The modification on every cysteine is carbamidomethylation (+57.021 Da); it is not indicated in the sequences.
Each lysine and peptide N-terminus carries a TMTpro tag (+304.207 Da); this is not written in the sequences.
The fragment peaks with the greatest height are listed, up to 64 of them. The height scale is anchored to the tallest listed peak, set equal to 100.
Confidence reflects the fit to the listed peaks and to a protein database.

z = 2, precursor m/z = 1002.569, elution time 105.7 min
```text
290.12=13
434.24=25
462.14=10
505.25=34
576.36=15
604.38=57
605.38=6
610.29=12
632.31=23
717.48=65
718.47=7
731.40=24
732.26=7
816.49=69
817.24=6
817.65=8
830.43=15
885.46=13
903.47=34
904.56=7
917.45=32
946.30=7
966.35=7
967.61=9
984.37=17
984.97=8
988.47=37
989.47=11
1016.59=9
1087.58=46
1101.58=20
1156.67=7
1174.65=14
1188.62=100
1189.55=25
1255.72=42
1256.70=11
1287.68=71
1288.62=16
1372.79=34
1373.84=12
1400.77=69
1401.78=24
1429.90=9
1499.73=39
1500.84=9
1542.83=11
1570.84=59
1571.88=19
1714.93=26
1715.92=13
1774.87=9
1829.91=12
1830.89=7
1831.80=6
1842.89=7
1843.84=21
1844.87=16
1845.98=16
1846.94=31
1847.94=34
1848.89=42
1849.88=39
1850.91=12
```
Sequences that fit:
* EAVLVSLASVVGIGDDR (confident, 99%)
PTMs: only the fixed ones
Formula: C81[13C]7H151N21[15N]2O29
Matched intensity: 80%
Cleavages seen: 15 of 16
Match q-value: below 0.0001
Observed mass: 2003.123 Da
Order not shown by the fragments: G14-D15
Matched peaks:
290.12  y(2)
434.24  b(1)
462.14  y(4)
505.25  b(2)
576.36  a(3)
604.38  b(3)
605.38  b(3) isotope
632.31  y(6)
717.48  b(4)
718.47  b(4) isotope
731.40  y(7)
732.26  y(7) isotope
816.49  b(5)
830.43  y(8)
885.46  b(6)-18
903.47  b(6)
904.56  b(6) isotope
917.45  y(9)
988.47  y(10)
989.47  y(10) isotope
1016.59  b(7)
1087.58  b(8)
1101.58  y(11)
1156.67  b(9)-18
1174.65  b(9)
1188.62  y(12)
1189.55  y(12) isotope
1255.72  b(10)-18
1256.70  b(10)-18 isotope
1287.68  y(13)
1288.62  y(13) isotope
1372.79  b(11)
1373.84  b(11) isotope
1400.77  y(14)
1401.78  y(14) isotope
1429.90  b(12)
1499.73  y(15)
1500.84  y(15) isotope
1542.83  b(13)
1570.84  y(16)
1571.88  y(16) isotope
1714.93  b(15)
1715.92  b(15) isotope
1829.91  b(16)
1830.89  b(16) isotope

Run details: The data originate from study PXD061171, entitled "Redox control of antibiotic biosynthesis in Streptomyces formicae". This one is from Streptomyces formicae. The sample: material: whole-cell biomass; medium: SFM agar; time: 5 days growth. Proteolysis was carried out with trypsin. Which instrument and fragmentation? Orbitrap Eclipse and CID. The fragment scans are low resolution (about ±0.5 m/z).